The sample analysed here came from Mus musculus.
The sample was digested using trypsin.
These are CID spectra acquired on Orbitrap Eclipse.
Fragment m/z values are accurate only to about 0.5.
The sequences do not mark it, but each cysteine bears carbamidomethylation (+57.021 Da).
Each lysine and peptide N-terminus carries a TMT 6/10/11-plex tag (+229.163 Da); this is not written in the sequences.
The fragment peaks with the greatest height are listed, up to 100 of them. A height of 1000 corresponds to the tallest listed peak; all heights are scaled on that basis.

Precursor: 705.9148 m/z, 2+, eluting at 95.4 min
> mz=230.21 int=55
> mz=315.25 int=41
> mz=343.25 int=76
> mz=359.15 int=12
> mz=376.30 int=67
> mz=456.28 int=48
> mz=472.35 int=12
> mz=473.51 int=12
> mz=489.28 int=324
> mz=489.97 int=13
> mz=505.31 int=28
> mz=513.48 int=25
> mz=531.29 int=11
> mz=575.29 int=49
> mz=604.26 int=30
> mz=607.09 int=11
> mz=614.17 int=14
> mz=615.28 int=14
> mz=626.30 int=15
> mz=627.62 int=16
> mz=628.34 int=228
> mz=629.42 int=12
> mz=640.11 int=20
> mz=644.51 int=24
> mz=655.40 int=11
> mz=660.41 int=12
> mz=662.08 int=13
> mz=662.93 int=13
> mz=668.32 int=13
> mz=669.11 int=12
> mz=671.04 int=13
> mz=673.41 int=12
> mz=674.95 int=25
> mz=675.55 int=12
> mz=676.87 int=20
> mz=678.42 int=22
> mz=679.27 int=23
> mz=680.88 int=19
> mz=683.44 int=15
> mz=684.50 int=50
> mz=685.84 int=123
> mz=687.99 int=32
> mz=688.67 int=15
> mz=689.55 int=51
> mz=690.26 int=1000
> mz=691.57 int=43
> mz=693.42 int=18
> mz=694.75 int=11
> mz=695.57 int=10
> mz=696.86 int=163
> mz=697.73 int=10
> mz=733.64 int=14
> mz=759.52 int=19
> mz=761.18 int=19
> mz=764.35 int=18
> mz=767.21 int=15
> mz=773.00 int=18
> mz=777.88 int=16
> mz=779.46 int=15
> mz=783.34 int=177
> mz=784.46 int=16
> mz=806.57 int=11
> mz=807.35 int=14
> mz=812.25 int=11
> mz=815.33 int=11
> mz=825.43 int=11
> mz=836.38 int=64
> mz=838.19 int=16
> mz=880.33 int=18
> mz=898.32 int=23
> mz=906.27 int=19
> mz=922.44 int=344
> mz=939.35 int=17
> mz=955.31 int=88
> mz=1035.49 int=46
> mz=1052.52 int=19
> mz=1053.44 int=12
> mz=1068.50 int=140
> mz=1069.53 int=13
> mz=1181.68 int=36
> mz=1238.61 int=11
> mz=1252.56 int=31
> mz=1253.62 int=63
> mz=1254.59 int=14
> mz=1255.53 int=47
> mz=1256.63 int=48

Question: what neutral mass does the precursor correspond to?
1409.815 Da, where the mass equals 2 times (m/z − 1.00728).

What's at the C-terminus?
Lysine, K.

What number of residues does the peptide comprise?
Its length is 8 residues.

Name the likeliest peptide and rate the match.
{"LIYTSDP[+15.9949]K": 0.90}

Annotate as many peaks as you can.
922.44	b6
489.28	y2
696.86	precursor-H2O^2
1068.50	y7
955.31	y6
343.25	b1
376.30	y1
456.28	b2
1035.49	b7
315.25	a1
604.26	y3
1069.53	y7 13C